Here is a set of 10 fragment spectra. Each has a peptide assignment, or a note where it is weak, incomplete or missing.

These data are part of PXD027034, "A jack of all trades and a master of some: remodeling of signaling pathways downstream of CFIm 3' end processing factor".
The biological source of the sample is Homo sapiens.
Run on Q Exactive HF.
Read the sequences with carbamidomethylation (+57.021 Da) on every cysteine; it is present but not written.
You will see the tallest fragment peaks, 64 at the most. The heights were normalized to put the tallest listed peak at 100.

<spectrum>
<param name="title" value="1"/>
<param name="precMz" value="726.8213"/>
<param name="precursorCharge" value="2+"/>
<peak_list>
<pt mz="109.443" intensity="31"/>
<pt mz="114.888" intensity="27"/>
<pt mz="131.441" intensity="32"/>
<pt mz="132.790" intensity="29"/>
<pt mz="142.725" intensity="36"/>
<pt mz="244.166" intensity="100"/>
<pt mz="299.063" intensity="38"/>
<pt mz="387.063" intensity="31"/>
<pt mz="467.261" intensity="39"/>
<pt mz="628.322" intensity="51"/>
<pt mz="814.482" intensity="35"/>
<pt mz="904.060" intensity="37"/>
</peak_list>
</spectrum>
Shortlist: unknown

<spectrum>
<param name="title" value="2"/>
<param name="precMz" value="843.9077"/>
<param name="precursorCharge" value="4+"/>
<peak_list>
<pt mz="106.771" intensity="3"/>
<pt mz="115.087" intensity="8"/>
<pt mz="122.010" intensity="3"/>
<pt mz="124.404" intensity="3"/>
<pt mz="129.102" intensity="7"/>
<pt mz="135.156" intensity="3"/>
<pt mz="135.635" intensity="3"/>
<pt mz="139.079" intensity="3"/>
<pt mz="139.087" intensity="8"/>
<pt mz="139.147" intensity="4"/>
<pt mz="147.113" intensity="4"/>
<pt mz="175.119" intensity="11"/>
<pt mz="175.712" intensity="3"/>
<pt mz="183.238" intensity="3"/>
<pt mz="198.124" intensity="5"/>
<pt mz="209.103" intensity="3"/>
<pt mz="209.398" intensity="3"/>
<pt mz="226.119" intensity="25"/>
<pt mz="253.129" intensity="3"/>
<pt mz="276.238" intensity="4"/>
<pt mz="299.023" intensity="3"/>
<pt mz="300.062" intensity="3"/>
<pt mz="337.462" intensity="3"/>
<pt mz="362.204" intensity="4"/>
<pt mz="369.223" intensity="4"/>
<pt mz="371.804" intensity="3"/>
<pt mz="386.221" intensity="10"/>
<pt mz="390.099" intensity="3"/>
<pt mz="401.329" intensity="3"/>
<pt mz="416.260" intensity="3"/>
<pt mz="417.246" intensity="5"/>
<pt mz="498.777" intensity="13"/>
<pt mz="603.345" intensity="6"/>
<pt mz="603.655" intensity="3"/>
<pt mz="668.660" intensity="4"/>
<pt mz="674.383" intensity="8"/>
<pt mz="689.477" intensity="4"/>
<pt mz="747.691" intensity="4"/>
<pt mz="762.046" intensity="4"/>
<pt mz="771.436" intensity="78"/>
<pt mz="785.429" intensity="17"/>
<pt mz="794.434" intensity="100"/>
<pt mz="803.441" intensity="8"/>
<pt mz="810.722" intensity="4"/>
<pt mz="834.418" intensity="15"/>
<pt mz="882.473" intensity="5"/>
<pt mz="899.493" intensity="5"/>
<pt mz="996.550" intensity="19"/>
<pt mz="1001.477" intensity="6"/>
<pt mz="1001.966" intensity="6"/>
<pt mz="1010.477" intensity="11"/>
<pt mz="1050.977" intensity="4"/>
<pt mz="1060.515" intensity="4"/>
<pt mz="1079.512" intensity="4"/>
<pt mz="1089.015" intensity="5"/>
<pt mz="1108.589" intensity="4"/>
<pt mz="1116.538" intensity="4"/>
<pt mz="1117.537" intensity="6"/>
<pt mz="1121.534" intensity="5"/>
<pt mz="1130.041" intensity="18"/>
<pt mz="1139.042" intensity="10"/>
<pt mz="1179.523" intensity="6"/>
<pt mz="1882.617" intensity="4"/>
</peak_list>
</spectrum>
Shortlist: not identified

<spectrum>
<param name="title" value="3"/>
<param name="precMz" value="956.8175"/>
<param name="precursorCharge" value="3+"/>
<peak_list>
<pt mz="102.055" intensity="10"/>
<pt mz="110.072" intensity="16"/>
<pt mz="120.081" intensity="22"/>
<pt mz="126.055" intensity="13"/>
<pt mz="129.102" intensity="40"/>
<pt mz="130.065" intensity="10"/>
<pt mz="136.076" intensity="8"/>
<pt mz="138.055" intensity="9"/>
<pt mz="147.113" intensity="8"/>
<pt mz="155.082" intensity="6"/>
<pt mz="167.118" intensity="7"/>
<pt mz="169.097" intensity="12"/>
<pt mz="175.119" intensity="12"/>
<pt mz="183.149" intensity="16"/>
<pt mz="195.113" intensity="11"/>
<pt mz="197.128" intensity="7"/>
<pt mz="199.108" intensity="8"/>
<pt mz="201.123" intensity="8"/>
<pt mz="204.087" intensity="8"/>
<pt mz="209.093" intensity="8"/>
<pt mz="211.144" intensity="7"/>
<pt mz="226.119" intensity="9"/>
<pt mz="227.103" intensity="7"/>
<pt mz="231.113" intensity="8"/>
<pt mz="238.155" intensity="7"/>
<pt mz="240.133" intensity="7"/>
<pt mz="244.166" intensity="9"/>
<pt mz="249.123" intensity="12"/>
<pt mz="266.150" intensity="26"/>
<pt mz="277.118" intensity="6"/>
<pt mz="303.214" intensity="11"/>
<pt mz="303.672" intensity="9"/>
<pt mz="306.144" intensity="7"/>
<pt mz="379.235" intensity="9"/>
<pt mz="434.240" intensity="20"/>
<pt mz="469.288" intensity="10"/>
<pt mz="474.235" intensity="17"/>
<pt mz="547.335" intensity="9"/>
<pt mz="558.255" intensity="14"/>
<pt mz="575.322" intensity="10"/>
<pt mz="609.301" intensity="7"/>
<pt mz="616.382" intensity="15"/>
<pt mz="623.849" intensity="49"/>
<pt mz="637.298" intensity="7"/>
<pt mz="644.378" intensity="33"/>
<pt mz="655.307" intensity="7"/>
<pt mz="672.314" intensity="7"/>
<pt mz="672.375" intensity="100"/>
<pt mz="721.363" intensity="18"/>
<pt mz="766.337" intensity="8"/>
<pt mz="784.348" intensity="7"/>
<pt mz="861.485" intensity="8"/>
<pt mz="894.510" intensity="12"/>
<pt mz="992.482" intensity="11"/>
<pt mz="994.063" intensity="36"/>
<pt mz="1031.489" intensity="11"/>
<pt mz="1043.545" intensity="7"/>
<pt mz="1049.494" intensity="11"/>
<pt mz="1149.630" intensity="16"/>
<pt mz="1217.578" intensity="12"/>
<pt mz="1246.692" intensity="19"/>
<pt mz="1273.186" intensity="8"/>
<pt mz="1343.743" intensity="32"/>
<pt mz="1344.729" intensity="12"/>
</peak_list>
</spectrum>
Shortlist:
* EPPPAYEPPAPAPLPPPSAPSLQPS[+79.9663]RK, likely
* EPPPAYEPPAPAPLPPPSAPS[+79.9663]LQPSRK, long shot
Positional isomers that this scan does not fully resolve.
Annotation (first sequence):
ion	m/z
y1+	147.113
y2+	303.214
y8+	992.482
y13++	721.363
b2+	227.103
b6+	655.307
b7+	784.348
b10+	1049.494
b12+	1217.578
y1-H2O+	129.102
y4-H3PO4+	469.288
y8-H3PO4+	894.510
y11-H3PO4+	1149.630
y11-H3PO4++	575.322
y12-H3PO4+	1246.692
y12-H3PO4++	623.849
y13-H3PO4+	1343.743
y13-H3PO4++	672.375
y17-H3PO4++	861.485
y20-H3PO4++	994.063
b2-H2O+	209.093
b3-H2O+	306.144
b5-H2O+	474.235
b6-H2O+	637.298
b7-H2O+	766.337
b10-H2O+	1031.489
a1+	102.055
a2+	199.108
PP-CO internal	167.118
PA internal	169.097
PL-CO internal	183.149
PP internal	195.113
SL internal	201.123
PL internal	211.144
QP internal	226.119
APA internal	240.133
PPA internal	266.150
PAPL internal	379.235
PPAPA internal	434.240
PPAYE internal	558.255
imm. Y	136.076
y13-H3PO4+ iso1	1344.729

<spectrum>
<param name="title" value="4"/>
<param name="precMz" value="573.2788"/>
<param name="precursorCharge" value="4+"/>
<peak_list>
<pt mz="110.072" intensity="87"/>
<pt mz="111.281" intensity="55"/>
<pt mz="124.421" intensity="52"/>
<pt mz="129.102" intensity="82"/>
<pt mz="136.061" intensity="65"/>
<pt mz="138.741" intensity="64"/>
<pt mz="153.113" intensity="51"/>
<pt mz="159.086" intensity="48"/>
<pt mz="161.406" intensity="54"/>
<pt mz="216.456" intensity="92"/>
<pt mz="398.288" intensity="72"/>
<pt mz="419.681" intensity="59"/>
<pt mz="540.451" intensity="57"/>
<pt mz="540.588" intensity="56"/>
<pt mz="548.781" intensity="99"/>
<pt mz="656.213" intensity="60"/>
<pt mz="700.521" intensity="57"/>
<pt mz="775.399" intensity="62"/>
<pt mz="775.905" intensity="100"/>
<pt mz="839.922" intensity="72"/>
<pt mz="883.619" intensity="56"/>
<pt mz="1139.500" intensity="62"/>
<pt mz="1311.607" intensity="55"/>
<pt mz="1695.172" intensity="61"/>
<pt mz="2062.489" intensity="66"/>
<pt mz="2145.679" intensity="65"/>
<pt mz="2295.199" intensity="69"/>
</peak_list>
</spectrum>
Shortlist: unknown

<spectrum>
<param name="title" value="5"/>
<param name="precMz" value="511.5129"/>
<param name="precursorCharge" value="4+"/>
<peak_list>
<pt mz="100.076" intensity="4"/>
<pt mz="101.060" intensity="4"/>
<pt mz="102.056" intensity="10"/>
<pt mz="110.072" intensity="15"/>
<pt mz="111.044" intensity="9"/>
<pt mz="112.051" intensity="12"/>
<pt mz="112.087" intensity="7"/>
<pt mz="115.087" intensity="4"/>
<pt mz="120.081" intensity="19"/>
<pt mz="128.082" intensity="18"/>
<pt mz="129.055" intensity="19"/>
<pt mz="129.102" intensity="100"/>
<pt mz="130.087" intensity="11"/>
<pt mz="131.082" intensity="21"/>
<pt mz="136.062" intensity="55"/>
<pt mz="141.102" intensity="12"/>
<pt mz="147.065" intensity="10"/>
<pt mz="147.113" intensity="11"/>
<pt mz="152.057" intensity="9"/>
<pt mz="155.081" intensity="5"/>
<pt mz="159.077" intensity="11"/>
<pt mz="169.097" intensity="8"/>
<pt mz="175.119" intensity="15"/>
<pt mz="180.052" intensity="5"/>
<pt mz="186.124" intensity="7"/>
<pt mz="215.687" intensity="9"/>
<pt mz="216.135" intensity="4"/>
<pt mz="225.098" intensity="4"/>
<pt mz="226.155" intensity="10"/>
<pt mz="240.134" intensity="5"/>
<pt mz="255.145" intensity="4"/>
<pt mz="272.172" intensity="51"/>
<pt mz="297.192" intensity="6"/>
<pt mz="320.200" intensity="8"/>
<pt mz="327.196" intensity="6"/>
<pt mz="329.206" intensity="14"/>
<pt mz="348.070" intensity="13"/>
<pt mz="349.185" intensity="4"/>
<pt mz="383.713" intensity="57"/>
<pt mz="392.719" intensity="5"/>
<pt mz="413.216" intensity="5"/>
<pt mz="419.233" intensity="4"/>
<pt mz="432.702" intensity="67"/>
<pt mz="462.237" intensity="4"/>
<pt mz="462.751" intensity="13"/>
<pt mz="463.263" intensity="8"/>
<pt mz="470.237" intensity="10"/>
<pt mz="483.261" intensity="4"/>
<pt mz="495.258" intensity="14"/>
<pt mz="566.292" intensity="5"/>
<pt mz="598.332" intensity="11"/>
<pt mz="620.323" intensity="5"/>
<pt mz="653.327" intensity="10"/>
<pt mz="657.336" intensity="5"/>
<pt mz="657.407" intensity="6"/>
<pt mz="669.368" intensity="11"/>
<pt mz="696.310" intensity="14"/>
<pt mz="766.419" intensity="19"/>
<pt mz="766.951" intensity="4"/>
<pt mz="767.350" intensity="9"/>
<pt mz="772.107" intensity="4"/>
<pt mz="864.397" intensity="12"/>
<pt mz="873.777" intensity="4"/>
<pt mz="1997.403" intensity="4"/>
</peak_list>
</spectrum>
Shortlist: not identified

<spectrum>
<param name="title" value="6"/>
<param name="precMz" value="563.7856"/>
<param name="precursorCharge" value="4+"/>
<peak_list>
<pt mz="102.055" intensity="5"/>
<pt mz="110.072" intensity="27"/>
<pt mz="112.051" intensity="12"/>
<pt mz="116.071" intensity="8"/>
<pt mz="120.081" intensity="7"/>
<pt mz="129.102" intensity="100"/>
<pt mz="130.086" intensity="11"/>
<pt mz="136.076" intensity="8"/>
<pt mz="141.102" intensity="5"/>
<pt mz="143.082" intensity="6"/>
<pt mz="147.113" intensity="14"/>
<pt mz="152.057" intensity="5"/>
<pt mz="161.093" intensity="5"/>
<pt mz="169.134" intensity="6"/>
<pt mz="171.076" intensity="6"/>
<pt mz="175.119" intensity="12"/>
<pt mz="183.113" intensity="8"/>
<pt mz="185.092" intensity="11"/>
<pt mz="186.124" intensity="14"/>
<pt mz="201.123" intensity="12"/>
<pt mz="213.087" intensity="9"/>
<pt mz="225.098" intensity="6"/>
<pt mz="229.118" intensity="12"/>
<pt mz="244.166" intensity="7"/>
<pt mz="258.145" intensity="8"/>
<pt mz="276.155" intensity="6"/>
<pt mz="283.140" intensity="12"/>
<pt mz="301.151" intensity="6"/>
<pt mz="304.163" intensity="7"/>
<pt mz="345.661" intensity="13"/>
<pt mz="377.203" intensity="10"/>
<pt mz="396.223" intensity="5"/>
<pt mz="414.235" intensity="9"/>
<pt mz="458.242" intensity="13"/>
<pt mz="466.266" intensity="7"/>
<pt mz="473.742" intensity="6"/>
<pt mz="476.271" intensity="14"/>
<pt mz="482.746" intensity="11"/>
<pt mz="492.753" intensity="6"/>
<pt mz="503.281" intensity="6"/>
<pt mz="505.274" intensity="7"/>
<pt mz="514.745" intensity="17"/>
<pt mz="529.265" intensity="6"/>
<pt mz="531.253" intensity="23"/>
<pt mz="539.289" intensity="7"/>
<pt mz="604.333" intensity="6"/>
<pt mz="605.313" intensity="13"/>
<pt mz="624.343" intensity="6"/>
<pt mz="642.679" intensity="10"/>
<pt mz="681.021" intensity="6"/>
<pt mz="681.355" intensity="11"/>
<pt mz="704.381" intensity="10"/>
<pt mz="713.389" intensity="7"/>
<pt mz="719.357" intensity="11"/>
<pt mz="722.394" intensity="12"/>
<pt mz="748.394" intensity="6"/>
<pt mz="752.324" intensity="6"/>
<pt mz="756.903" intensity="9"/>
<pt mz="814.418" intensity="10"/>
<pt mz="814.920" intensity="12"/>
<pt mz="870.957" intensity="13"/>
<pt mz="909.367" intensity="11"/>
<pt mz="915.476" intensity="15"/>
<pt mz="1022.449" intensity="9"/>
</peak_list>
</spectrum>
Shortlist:
* IDGKLDS[+79.9663]PSRSPSKVEVTEK, likely
* IDGKLDSPSRS[+79.9663]PSKVEVTEK, long shot
* IDGKLDSPS[+79.9663]RSPSKVEVTEK, long shot
* IDGKLDSPSRSPS[+79.9663]KVEVTEK, long shot
Positional isomers that this scan does not fully resolve.
Annotation (first sequence):
ion	m/z
y1+	147.113
y2+	276.155
y3+	377.203
y4+	476.271
y5+	605.313
y6+	704.381
y13++	722.394
b2+	229.118
b4+	414.235
y1-H2O+	129.102
y1-NH3+	130.086
y13-H2O++	713.389
y14-H3PO4++	756.903
y15-H3PO4++	814.418
y16-H3PO4++	870.957
b4-H2O+	396.223
a2+	201.123
a3+	258.145
precursor-H3PO4++++	539.289
DGK internal	301.151
imm. E	102.055
y15-H3PO4++ iso1	814.920

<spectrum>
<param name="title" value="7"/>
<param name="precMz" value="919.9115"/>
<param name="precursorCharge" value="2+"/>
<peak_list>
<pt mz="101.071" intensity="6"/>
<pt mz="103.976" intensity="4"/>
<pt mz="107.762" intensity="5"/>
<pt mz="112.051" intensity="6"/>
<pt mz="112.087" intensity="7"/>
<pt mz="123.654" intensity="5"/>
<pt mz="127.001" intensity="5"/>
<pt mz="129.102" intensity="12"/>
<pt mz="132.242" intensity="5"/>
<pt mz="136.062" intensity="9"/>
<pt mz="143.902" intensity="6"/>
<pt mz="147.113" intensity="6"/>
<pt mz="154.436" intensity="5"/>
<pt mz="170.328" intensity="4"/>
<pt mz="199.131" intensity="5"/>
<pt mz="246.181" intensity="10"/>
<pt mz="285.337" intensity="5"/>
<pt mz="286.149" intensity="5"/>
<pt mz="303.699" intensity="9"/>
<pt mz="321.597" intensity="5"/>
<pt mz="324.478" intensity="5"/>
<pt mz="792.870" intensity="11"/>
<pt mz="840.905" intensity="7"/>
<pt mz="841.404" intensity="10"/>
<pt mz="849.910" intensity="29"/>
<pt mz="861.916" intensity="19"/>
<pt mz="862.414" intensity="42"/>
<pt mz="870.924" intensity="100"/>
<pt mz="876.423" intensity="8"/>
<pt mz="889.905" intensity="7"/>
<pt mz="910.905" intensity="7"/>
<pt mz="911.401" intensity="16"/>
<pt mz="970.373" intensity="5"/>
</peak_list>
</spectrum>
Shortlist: unknown

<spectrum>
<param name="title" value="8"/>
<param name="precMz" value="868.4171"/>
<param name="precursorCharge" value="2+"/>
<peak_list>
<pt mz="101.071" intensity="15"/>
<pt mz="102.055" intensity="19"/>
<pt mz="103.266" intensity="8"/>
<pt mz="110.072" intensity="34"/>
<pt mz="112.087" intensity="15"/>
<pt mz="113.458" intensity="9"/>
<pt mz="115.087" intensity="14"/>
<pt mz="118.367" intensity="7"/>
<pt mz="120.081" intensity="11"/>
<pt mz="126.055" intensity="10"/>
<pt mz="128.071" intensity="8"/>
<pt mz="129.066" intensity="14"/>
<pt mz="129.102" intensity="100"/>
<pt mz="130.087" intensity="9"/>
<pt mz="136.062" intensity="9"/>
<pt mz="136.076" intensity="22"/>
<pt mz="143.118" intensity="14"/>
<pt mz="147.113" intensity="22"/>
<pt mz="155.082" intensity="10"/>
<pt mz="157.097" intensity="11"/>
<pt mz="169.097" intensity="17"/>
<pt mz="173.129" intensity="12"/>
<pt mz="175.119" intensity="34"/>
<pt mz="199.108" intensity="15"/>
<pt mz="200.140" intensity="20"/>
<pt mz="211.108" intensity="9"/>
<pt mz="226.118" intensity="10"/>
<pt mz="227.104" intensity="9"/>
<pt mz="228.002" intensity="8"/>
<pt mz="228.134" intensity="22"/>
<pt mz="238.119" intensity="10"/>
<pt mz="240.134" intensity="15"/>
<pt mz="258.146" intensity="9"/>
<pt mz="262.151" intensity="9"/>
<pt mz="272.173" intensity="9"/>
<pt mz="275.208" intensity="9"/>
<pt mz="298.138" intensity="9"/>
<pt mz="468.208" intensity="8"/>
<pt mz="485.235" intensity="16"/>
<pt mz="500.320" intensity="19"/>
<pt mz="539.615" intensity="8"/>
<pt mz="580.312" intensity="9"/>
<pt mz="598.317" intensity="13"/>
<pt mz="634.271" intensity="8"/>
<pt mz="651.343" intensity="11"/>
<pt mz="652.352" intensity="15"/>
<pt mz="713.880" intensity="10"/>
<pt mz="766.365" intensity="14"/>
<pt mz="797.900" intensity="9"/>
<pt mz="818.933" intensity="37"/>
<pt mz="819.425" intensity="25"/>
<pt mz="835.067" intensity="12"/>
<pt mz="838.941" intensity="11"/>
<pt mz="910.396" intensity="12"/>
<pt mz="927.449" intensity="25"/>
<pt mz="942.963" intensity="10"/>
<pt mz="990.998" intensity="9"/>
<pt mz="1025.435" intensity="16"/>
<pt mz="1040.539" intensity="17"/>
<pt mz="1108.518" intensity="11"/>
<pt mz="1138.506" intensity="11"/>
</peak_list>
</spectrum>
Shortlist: none found

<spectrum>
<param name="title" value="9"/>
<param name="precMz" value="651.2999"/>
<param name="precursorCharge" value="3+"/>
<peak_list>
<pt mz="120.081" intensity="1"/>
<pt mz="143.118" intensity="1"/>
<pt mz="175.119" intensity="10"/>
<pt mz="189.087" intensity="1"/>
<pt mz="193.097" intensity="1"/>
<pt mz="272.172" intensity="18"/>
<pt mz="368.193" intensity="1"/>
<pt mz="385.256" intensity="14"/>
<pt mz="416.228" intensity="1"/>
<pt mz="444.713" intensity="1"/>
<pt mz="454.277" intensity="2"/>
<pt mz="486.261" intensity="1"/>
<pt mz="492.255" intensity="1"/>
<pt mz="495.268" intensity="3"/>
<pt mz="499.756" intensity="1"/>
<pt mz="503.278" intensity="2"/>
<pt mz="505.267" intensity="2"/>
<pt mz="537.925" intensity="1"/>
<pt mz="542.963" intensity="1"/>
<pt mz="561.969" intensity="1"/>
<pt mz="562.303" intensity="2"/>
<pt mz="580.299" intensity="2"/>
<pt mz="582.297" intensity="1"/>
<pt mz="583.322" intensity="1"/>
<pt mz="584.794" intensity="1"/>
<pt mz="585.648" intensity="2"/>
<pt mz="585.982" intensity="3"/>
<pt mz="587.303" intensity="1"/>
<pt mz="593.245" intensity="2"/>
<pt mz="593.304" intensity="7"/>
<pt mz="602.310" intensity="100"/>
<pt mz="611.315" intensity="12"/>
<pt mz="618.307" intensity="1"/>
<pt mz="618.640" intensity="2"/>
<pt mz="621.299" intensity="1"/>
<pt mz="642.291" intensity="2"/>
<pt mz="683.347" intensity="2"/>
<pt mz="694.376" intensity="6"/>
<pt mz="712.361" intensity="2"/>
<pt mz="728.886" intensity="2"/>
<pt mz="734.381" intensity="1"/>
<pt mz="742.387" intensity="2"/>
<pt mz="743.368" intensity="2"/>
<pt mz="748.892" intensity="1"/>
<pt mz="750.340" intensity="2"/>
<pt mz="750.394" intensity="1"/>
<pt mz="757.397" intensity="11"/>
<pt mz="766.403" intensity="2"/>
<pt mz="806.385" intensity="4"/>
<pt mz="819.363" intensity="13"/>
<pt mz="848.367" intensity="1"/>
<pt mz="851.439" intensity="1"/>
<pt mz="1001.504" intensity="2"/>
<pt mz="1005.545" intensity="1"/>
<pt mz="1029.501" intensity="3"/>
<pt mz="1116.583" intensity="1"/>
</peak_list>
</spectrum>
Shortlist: unidentified

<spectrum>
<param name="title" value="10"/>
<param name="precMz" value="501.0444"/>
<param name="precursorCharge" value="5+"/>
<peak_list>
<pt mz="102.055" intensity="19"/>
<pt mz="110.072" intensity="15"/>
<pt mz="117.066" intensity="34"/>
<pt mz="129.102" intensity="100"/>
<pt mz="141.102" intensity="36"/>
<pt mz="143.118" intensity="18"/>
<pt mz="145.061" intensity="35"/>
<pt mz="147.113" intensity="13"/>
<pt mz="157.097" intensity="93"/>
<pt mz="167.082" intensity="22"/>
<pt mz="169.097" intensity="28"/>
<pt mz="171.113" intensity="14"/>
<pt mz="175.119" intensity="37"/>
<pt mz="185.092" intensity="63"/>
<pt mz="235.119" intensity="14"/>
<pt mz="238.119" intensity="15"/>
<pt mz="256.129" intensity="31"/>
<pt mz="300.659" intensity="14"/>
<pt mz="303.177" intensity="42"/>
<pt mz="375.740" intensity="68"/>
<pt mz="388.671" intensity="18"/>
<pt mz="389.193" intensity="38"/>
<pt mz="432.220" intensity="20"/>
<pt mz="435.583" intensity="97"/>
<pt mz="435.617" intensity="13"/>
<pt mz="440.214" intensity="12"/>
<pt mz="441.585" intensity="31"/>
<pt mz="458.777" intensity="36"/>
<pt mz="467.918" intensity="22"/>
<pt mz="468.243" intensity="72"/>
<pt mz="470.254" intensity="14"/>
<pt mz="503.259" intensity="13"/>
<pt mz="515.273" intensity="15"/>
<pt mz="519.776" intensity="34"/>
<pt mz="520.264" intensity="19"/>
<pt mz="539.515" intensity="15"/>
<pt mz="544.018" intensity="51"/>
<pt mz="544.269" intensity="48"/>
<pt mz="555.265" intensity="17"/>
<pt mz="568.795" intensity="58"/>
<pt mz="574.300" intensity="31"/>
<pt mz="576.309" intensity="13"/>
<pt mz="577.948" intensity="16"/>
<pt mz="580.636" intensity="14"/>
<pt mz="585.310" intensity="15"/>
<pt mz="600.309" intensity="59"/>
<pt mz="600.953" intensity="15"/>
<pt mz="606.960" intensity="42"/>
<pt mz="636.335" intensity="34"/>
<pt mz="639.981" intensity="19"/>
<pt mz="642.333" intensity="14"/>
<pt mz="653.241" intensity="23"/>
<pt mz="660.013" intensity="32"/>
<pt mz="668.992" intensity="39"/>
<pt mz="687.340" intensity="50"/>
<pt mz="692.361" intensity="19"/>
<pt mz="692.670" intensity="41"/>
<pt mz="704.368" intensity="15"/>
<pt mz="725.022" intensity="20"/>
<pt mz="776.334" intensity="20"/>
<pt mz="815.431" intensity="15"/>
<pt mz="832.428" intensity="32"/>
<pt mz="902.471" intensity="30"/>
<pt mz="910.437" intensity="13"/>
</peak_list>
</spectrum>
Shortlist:
* GSPS[+79.9663]PASVSSGRKSPHSKSPAEQR, toss-up
* GSPSPAS[+79.9663]VSSGRKSPHSKSPAEQR, long shot
* GSPSPASVS[+79.9663]SGRKSPHSKSPAEQR, long shot
* GSPSPASVSSGRKS[+79.9663]PHSKSPAEQR, long shot
Positional isomers that this scan does not fully resolve.
Annotation (first sequence):
ion	m/z
y1+	175.119
y2+	303.177
y3+	432.220
y4+	503.259
y5+	600.309
y5++	300.659
y6+	687.340
y7+	815.431
y8+	902.471
y9++	520.264
y10++	568.795
y18+++	642.333
b2+	145.061
a2+	117.066
PAS-H2O internal	238.119
PAS internal	256.129
imm. E	102.055
imm. H	110.072